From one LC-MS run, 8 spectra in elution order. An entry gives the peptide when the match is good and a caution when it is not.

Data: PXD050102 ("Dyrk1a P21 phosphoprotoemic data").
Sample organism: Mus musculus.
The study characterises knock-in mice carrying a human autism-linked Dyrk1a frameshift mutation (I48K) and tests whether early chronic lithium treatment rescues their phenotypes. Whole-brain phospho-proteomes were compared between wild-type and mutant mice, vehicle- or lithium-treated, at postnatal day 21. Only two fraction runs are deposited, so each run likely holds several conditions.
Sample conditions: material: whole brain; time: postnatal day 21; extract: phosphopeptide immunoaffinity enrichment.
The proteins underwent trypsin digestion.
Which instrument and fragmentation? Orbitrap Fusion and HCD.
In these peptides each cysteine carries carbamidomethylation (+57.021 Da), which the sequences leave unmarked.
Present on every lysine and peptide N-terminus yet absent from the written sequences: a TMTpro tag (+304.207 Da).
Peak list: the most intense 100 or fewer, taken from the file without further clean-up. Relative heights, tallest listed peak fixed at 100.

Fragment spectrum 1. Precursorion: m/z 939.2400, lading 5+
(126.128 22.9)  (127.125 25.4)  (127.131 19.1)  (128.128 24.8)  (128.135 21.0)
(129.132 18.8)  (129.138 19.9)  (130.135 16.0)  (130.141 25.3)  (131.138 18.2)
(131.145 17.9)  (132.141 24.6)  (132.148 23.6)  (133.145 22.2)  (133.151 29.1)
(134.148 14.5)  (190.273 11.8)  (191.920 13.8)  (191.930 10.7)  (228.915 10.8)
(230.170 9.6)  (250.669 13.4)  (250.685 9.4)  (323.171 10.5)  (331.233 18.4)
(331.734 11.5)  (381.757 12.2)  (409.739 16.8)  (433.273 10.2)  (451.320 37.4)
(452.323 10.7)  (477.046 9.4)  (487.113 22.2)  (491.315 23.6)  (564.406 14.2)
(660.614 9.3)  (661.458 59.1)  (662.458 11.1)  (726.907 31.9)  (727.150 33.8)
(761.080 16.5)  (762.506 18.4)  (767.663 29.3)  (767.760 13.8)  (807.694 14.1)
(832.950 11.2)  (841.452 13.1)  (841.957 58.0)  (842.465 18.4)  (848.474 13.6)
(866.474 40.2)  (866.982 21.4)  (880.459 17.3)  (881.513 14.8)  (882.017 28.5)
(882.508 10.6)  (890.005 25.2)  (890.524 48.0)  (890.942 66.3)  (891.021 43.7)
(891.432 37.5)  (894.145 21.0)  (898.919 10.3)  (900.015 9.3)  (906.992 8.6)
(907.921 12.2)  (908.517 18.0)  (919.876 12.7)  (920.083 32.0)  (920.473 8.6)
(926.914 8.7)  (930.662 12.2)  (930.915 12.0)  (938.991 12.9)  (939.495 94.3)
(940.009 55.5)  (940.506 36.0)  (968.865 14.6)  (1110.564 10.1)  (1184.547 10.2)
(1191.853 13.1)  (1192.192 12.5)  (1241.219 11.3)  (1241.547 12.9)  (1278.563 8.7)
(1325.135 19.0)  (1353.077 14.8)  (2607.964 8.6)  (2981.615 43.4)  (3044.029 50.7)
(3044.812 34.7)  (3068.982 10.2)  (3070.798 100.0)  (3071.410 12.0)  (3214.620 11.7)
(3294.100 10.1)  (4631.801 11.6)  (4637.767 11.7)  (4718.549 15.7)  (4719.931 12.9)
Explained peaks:
- tag reporter, 126.128
- tag reporter, 127.125
- tag reporter, 127.131
- tag reporter, 128.128
- tag reporter, 128.135
- tag reporter, 129.132
- tag reporter, 129.138
- tag reporter, 130.135
- tag reporter, 130.141
- tag reporter, 131.138
- tag reporter, 131.145
- tag reporter, 132.141
- tag reporter, 132.148
- tag reporter, 133.145
- tag reporter, 133.151
- tag reporter, 134.148
- y3^2, 331.233
- y3^2 M+1, 331.734
- y4^2, 381.757
- b1, 433.273
- y1, 451.320
- y1 M+1, 452.323
- y2, 564.406
- y3, 661.458
- y3 M+1, 662.458
- y4, 762.506
Plausible peptides:
* QLSNANIGQS[Phospho]PHTDDHSDTDHEEDRDNQQFLTPIK via the M+1 peak | 20%
* QLSNANIGQS[Phospho]PHTDDHSDTDHEEDRDN[Deamidated]QQFLTPIK | 15%
* QLSNAN[Deamidated]IGQS[Phospho]PHTDDHSDTDHEEDRDNQQFLTPIK | 5%

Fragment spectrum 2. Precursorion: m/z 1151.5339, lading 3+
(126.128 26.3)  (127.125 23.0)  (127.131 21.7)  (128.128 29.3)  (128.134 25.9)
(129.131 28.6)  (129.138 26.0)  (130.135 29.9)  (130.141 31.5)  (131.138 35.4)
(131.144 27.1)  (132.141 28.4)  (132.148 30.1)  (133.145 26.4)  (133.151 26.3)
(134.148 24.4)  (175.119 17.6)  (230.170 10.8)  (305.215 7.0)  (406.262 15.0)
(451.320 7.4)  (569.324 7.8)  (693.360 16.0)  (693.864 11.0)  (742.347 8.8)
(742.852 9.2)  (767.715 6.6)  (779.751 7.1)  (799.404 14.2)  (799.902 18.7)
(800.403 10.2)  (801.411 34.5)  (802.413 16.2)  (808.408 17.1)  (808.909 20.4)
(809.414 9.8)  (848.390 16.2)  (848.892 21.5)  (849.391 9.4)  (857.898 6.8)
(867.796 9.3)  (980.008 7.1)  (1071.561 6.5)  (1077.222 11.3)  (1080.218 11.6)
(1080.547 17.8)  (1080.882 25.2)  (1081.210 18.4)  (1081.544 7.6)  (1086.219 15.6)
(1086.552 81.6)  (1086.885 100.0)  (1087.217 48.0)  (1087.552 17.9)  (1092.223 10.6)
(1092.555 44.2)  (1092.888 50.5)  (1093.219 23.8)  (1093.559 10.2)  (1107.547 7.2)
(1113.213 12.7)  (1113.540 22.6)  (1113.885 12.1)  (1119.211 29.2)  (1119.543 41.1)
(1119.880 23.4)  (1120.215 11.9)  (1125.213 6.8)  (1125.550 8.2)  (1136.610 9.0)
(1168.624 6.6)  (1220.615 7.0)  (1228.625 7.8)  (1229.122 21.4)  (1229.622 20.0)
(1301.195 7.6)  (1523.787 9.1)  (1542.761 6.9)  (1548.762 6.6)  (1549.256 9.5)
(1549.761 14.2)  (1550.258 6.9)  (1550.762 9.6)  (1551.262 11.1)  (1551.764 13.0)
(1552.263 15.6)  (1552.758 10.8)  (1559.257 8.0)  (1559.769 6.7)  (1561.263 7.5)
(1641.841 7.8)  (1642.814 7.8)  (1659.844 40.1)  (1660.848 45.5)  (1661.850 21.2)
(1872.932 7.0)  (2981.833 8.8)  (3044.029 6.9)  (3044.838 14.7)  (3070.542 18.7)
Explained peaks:
- tag reporter, 126.128
- tag reporter, 127.125
- tag reporter, 127.131
- tag reporter, 128.128
- tag reporter, 128.134
- tag reporter, 129.131
- tag reporter, 129.138
- tag reporter, 130.135
- tag reporter, 130.141
- tag reporter, 131.138
- tag reporter, 131.144
- tag reporter, 132.141
- tag reporter, 132.148
- tag reporter, 133.145
- tag reporter, 133.151
- tag reporter, 134.148
- y1, 175.119
- whole tag, 305.215
- b1, 406.262
- b2, 569.324
- b9-98^2, 742.347
- b9-98^2 M+1, 742.852
- b4-18, 801.411
- b4-18 M+1, 802.413
- b11-98^2, 848.390
- b11-98^2 M+1, 848.892
- b11-98^2 M+2, 849.391
- y10, 1136.610
- y15-18, 1641.841
- y15-17, 1642.814
- y15, 1659.844
- y15 M+1, 1660.848
- y15 M+2, 1661.850
Plausible peptides:
* TYYSPVY[Phospho]RS[Phospho]PN[Deamidated]HGTVELQGSQTALYR | 80%
* TYYS[Phospho]PVYRS[Phospho]PNHGTVELQGSQTALYR via the M+1 peak | 10%
Protein: Plakophilin-4 (Pkp4, Q68FH0); Position in protein: 418-443

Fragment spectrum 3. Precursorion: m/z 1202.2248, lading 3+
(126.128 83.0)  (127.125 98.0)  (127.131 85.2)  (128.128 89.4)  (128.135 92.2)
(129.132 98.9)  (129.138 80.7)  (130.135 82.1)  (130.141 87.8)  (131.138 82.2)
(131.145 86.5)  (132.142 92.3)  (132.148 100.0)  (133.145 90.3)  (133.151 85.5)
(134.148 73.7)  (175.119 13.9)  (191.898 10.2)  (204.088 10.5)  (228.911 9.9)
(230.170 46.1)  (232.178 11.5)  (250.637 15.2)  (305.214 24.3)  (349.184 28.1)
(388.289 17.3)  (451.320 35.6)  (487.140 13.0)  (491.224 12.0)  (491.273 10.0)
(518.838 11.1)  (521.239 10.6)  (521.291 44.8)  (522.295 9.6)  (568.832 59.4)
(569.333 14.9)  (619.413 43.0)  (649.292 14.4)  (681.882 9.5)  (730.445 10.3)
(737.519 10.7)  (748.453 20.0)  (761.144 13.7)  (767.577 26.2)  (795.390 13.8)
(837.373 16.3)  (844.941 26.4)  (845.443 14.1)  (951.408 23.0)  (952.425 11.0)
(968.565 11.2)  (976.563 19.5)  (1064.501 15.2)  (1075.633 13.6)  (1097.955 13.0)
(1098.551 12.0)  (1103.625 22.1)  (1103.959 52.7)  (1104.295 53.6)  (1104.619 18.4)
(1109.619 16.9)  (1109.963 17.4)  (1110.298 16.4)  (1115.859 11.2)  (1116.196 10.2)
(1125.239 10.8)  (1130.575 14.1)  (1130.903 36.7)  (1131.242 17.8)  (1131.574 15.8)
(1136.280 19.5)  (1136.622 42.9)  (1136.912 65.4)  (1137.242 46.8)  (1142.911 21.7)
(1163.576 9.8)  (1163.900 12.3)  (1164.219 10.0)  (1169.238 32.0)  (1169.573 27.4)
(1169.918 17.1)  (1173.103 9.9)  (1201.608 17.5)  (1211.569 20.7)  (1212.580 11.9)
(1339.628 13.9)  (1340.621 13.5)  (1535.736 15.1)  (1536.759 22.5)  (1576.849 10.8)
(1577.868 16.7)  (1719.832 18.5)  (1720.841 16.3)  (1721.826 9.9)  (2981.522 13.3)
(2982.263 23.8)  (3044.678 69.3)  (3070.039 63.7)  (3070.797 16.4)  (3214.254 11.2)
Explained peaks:
- tag reporter, 126.128
- tag reporter, 127.125
- tag reporter, 127.131
- tag reporter, 128.128
- tag reporter, 128.135
- tag reporter, 129.132
- tag reporter, 129.138
- tag reporter, 130.135
- tag reporter, 130.141
- tag reporter, 131.138
- tag reporter, 131.145
- tag reporter, 132.142
- tag reporter, 132.148
- tag reporter, 133.145
- tag reporter, 133.151
- tag reporter, 134.148
- y1, 175.119
- whole tag, 305.214
- y3, 349.184
- y7, 649.292
- y9, 837.373
- y10, 951.408
- y11, 1064.501
- b5-17, 1130.575
- b5-17 M+1, 1131.574
- prec-98^3, 1169.238
- prec-98^3 M+1, 1169.573
- prec-98^3 M+2, 1169.918
- y12, 1211.569
- y12 M+1, 1212.580
- y13, 1339.628
- y13 M+1, 1340.621
- y15, 1535.736
- y17, 1719.832
- y17 M+1, 1720.841
Plausible peptides:
* T[Phospho]N[Deamidated]GKGS[Phospho]PEEQSPSPVQFINSTGAGDSSR via the M+1 peak | 75%
* TNGKGS[Phospho]PEEQS[Phospho]PSPVQFINSTGAGDSSR via the M+2 peak | 5%

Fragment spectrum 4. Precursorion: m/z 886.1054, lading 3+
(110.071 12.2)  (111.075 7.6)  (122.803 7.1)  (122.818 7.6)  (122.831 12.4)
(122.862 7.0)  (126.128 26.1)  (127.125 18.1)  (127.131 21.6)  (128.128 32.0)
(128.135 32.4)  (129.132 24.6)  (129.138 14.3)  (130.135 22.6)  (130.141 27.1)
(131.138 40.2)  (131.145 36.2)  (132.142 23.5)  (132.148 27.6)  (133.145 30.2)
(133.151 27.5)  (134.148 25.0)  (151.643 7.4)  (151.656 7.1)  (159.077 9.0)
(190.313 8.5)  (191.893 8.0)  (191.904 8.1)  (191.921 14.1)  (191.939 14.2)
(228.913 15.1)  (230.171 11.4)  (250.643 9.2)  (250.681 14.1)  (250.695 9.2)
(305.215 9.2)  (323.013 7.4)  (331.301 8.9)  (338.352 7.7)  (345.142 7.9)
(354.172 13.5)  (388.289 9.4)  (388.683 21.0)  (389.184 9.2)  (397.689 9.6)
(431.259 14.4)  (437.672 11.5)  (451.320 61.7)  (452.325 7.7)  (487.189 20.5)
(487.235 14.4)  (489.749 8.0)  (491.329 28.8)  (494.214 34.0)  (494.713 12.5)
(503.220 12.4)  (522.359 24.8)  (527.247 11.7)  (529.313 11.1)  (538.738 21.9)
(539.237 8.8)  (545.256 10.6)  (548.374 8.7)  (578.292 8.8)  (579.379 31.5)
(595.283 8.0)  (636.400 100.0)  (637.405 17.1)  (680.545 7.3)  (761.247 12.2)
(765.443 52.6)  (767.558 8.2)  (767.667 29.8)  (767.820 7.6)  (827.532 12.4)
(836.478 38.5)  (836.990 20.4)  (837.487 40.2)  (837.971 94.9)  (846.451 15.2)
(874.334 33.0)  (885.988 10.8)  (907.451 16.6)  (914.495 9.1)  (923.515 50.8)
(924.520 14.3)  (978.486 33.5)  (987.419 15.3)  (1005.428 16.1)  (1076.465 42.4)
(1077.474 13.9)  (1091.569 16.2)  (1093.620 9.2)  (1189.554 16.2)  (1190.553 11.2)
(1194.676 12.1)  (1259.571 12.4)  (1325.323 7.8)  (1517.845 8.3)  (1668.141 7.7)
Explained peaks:
- tag reporter, 126.128
- tag reporter, 127.125
- tag reporter, 127.131
- tag reporter, 128.128
- tag reporter, 128.135
- tag reporter, 129.132
- tag reporter, 129.138
- tag reporter, 130.135
- tag reporter, 130.141
- tag reporter, 131.138
- tag reporter, 131.145
- tag reporter, 132.142
- tag reporter, 132.148
- tag reporter, 133.145
- tag reporter, 133.151
- tag reporter, 134.148
- int. TG, 159.077
- whole tag, 305.215
- int. SAEG, 345.142
- b2-98, 431.259
- y1, 451.320
- y1 M+1, 452.325
- y2, 522.359
- b3-98, 578.292
- y3, 579.379
- y4, 636.400
- y4 M+1, 637.405
- y5, 765.443
- y6, 836.478
- y6 M+1, 837.487
- b5-18, 874.334
- b6-98, 907.451
- y7, 923.515
- y7 M+1, 924.520
- b7-98, 978.486
- b6-18, 987.419
- b6, 1005.428
- b7, 1076.465
- b7 M+1, 1077.474
- b8-98, 1091.569
- y9, 1093.620
- b8, 1189.554
- b8 M+1, 1190.553
- y10, 1194.676
Plausible peptides:
* GS[Phospho]M[Oxidation]ESLALSNATGLSAEGGAK via the M+1 peak | 50%
* GS[Phospho]M[Oxidation]ESLALSN[Deamidated]ATGLSAEGGAK | 50%
Protein: Prickle-like protein 2 (Prickle2, Q80Y24); Position in protein: 543-563

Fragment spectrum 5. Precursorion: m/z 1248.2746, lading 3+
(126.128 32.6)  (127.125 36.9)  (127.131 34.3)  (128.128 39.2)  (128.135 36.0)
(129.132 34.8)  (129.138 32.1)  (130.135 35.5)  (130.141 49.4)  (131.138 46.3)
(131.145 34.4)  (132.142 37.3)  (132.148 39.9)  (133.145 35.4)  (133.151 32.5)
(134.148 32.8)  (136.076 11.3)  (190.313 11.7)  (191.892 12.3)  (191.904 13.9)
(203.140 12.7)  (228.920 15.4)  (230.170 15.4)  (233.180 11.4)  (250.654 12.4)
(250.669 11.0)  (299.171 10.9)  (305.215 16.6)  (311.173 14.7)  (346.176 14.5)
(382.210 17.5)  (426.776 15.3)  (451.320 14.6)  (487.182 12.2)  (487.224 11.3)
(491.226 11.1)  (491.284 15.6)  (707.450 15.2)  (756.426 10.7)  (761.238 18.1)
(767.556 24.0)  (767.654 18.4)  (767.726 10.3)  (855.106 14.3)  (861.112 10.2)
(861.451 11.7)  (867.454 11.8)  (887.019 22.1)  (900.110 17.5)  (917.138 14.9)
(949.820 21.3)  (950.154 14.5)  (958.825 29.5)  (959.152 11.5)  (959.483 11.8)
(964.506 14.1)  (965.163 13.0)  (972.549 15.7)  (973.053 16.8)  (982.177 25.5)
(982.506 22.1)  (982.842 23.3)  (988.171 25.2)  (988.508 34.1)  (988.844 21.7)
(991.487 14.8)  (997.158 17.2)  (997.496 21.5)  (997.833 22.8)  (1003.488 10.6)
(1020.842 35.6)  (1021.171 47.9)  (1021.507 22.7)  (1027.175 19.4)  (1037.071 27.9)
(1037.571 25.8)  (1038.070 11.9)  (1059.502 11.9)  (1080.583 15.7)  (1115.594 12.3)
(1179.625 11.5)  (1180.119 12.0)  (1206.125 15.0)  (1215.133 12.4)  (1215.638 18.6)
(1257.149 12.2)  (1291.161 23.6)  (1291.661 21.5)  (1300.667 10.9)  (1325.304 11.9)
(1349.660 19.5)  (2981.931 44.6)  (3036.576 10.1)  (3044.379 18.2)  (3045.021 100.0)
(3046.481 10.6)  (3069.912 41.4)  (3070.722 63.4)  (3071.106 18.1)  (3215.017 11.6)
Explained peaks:
- tag reporter, 126.128
- tag reporter, 127.125
- tag reporter, 127.131
- tag reporter, 128.128
- tag reporter, 128.135
- tag reporter, 129.132
- tag reporter, 129.138
- tag reporter, 130.135
- tag reporter, 130.141
- tag reporter, 131.138
- tag reporter, 131.145
- tag reporter, 132.142
- tag reporter, 132.148
- tag reporter, 133.145
- tag reporter, 133.151
- tag reporter, 134.148
- imm Y, 136.076
- y2, 203.140
- whole tag, 305.215
- b2^2, 426.776
- b4^2, 707.450
- b7^2, 887.019
- b9^2, 972.549
- b9^2 M+1, 973.053
- b10^2, 1037.071
- b10^2 M+1, 1037.571
- b10^2 M+2, 1038.070
- b11^2, 1080.583
- b13-98^2, 1179.625
- b13-98^2 M+1, 1180.119
- b14-98^2, 1215.133
- b14-98^2 M+1, 1215.638
Plausible peptides:
* KDKEETEGNESS[Phospho]EATS[Phospho]PVNAIYSLA via the M+1 peak | 65%
* KDKEETEGNESS[Phospho]EAT[Phospho]SPVNAIYSLA via the M+1 peak | 10%
* KDKEETEGNES[Phospho]SEATS[Phospho]PVNAIYSLA via the M+1 peak | 5%
* KDKEETEGNESS[Phospho]EATSPVNAIYS[Phospho]LA via the M+1 peak | 5%
Protein: Neurofascin (Nfasc, Q810U3); Position in protein: 1216-1240

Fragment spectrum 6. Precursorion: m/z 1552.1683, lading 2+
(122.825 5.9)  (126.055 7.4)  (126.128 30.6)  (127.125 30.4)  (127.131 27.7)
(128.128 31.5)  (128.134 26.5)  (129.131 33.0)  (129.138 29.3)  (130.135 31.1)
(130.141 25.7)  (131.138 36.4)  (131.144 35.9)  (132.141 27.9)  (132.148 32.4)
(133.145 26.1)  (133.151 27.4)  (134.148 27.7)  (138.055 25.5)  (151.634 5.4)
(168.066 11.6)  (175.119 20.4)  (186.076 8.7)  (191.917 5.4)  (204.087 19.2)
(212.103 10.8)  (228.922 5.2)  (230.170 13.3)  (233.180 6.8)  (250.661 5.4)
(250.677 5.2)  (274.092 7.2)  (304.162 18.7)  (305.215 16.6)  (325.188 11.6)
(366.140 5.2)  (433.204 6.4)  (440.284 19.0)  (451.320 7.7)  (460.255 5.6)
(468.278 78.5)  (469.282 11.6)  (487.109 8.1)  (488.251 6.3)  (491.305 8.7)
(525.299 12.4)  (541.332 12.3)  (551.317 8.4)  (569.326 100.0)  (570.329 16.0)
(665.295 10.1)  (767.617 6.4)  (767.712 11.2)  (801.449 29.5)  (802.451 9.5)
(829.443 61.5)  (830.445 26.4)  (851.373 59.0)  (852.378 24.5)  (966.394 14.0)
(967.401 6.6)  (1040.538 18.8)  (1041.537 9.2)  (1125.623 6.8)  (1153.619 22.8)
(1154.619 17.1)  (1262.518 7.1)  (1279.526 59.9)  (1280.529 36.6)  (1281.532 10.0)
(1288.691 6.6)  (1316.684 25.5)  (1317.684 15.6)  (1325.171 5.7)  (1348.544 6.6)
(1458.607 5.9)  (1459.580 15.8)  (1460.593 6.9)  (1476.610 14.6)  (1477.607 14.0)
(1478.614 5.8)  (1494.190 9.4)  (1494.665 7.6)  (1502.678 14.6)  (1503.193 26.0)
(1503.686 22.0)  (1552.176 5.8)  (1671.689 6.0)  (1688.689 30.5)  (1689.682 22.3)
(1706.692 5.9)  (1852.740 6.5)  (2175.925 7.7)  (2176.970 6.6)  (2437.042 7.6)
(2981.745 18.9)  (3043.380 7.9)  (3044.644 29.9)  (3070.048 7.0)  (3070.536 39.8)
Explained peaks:
- tag reporter, 126.128
- tag reporter, 127.125
- tag reporter, 127.131
- tag reporter, 128.128
- tag reporter, 128.134
- tag reporter, 129.131
- tag reporter, 129.138
- tag reporter, 130.135
- tag reporter, 130.141
- tag reporter, 131.138
- tag reporter, 131.144
- tag reporter, 132.141
- tag reporter, 132.148
- tag reporter, 133.145
- tag reporter, 133.151
- tag reporter, 134.148
- y1, 175.119
- int. PN, 212.103
- y2, 304.162
- whole tag, 305.215
- int. PNL, 325.188
- y3, 433.204
- a1, 440.284
- b1, 468.278
- b1 M+1, 469.282
- int. YPNL, 488.251
- a2, 541.332
- b2-18, 551.317
- b2, 569.326
- b2 M+1, 570.329
- y5, 665.295
- a4, 801.449
- a4 M+1, 802.451
- b4, 829.443
- b4 M+1, 830.445
- y6, 851.373
- y6 M+1, 852.378
- y7, 966.394
- y7 M+1, 967.401
- b6, 1040.538
- b6 M+1, 1041.537
- a7, 1125.623
- b7, 1153.619
- b7 M+1, 1154.619
- y10, 1279.526
- y10 M+1, 1280.529
- y10 M+2, 1281.532
- a8, 1288.691
- b8, 1316.684
- b8 M+1, 1317.684
- y11-98, 1348.544
- y12-98, 1476.610
- y12-98 M+1, 1477.607
- y12-98 M+2, 1478.614
- prec-98^2, 1502.678
- y14-98, 1688.689
- y14-98 M+1, 1689.682
- y18-98, 2175.925
Plausible peptides:
* YTPYPNLYPDQS[Phospho]PSEDWTMEER via the M+1 peak | 99%
Modified residues: phosphorylation on S12; Molecular formula: C129[13C]7H194N29[15N]2O48PS; Calculated mass: 3101.3326 Da

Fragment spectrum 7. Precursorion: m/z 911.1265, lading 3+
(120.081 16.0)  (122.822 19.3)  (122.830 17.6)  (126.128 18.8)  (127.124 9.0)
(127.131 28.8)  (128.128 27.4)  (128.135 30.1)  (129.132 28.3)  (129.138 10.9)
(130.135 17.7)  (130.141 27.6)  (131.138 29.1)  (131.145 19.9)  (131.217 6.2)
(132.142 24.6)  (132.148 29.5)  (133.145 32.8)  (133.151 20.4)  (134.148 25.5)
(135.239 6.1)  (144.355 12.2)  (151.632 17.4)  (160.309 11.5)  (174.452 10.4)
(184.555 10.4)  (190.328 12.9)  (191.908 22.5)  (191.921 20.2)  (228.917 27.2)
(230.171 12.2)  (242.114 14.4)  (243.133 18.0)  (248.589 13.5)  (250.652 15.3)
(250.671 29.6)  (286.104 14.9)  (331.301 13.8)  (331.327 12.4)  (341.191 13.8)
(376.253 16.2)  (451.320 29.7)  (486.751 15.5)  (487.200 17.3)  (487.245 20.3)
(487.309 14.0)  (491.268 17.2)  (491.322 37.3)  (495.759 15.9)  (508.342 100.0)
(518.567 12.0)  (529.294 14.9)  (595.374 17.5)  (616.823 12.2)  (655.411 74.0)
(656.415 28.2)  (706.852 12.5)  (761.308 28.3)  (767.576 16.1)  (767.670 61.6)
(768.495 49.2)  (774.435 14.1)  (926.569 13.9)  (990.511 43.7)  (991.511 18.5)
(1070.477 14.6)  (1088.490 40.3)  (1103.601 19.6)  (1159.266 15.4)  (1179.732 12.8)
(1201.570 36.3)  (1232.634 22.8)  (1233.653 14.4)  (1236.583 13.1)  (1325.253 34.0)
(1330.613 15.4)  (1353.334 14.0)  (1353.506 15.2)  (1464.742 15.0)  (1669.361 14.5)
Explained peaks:
- imm F, 120.081
- tag reporter, 126.128
- tag reporter, 127.124
- tag reporter, 127.131
- tag reporter, 128.128
- tag reporter, 128.135
- tag reporter, 129.132
- tag reporter, 129.138
- tag reporter, 130.135
- tag reporter, 130.141
- tag reporter, 131.138
- tag reporter, 131.145
- tag reporter, 132.142
- tag reporter, 132.148
- tag reporter, 133.145
- tag reporter, 133.151
- tag reporter, 134.148
- int. EI, 243.133
- b1, 376.253
- y1, 451.320
- y2, 508.342
- y3, 655.411
- y3 M+1, 656.415
- y4, 768.495
- b5-98, 774.435
- y6, 926.569
- b7-98, 990.511
- b7-98 M+1, 991.511
- b7-18, 1070.477
- b7, 1088.490
- b8-98, 1103.601
- b8, 1201.570
- b9-98, 1232.634
- b9, 1330.613
Plausible peptides:
* ATLS[Phospho]DSEIETNSATSAIFGK via the M+1 peak | 75%
* AT[Phospho]LSDSEIETNSATSAIFGK via the M+1 peak | 15%
* AT[Phospho]LSDSEIETN[Deamidated]SATSAIFGK | 5%
Protein: MAP kinase-activating death domain protein (Madd, Q80U28); Position in protein: 1234-1253

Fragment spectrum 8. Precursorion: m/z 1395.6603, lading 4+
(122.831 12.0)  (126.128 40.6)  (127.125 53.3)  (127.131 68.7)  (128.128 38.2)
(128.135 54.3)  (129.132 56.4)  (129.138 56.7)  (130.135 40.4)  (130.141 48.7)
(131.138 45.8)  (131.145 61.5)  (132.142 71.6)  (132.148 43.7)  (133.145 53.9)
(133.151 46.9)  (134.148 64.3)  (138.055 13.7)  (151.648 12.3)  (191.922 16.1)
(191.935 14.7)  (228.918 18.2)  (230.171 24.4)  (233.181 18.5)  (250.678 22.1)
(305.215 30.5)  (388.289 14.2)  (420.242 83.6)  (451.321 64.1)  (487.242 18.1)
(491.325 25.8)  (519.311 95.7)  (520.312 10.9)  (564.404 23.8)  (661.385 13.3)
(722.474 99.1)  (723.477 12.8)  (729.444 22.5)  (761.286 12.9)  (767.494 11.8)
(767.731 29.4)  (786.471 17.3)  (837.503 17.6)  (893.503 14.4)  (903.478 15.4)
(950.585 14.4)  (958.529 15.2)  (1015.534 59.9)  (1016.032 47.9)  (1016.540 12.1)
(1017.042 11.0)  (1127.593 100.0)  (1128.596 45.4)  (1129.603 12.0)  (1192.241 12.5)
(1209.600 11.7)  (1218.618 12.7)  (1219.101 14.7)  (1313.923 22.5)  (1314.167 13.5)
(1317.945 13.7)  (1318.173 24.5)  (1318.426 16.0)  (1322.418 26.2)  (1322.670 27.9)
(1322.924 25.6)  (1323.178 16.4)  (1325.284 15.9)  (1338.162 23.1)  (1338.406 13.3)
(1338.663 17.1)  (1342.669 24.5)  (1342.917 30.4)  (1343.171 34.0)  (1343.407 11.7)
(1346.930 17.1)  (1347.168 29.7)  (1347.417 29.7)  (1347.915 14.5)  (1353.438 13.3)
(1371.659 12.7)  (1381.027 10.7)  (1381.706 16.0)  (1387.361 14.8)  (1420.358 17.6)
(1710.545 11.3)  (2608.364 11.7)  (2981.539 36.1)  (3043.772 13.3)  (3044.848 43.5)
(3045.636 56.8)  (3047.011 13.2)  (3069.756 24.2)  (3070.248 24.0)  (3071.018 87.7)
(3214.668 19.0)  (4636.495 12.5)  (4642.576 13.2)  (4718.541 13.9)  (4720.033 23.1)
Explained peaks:
- tag reporter, 126.128
- tag reporter, 127.125
- tag reporter, 127.131
- tag reporter, 128.128
- tag reporter, 128.135
- tag reporter, 129.132
- tag reporter, 129.138
- tag reporter, 130.135
- tag reporter, 130.141
- tag reporter, 131.138
- tag reporter, 131.145
- tag reporter, 132.142
- tag reporter, 132.148
- tag reporter, 133.145
- tag reporter, 133.151
- tag reporter, 134.148
- whole tag, 305.215
- b1, 420.242
- y1, 451.321
- b2, 519.311
- b2 M+1, 520.312
- y2, 564.404
- y4, 722.474
- y4 M+1, 723.477
- b4, 729.444
- b5, 786.471
- y5, 837.503
- b11^2, 893.503
- int. PKEED, 903.478
- y6, 950.585
- b13^2, 1015.534
- b13^2 M+1, 1016.032
- b13^2 M+2, 1016.540
- b13^2 M+3, 1017.042
- b8, 1127.593
- b8 M+1, 1128.596
- b8 M+2, 1129.603
- b17-98^2, 1209.600
Plausible peptides:
* DVPLGPEDPKEEDGS[Phospho]FDYSDEDNKPLQGS[Phospho]QTS[Phospho]LDGTIK | 25%
* DVPLGPEDPKEEDGS[Phospho]FDYS[Phospho]DEDNKPLQGSQTS[Phospho]LDGTIK | 15%
* DVPLGPEDPKEEDGSFDYSDEDNKPLQGS[Phospho]QT[Phospho]S[Phospho]LDGTIK | 5%
* DVPLGPEDPKEEDGS[Phospho]FDY[Phospho]SDEDNKPLQGSQTS[Phospho]LDGTIK | 5%